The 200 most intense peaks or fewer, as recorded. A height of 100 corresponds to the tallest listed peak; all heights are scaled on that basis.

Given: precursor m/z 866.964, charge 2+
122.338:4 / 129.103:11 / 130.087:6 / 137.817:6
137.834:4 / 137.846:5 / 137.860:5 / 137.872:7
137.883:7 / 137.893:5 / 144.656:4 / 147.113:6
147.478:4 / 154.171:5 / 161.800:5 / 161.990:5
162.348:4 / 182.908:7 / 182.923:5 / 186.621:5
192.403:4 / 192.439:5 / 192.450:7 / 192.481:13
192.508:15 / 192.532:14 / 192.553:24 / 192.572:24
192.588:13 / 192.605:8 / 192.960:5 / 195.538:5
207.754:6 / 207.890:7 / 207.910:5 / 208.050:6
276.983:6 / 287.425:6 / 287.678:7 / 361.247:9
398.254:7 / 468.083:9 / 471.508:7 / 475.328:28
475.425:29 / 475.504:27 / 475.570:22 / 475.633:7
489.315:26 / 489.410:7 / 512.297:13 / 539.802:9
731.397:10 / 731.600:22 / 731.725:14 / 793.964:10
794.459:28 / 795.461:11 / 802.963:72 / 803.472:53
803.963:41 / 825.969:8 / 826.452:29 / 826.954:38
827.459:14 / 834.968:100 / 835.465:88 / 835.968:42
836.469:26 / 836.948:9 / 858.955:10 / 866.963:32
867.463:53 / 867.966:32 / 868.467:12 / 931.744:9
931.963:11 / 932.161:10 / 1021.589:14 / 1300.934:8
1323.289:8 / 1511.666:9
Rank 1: QLRNPPTTIGM[+15.9949]M[+15.9949]TLK
How sure: probable
Lower-ranked matches: nothing close
PTMs: oxidation on M11 and oxidation on M12; Elemental formula: C73H129N21O23S2; Share of listed intensity explained: 35%; Backbone bonds with an ion: 6 of 14; Residues the ladder does not order: Q1-R3, P5-I9, T13-L14
What each peak is: 147.113: y1, 361.247: y3, 398.254: b3, 512.297: b4, 1021.589: b9, 539.802: b10^2, 129.103: y1-H2O, 130.087: y1-NH3, 834.968: parent-CH4SO^2, 866.963: parent^2, 835.465: parent-CH4SO^2 iso1, 835.968: parent-CH4SO^2 iso2, 836.469: parent-CH4SO^2 iso3, 867.463: parent^2 iso1, 867.966: parent^2 iso2, 868.467: parent^2 iso3

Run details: Sample origin: Homo sapiens. Digestion was done with trypsin. The mass spectrometer used was Q Exactive, with HCD as the fragmentation method.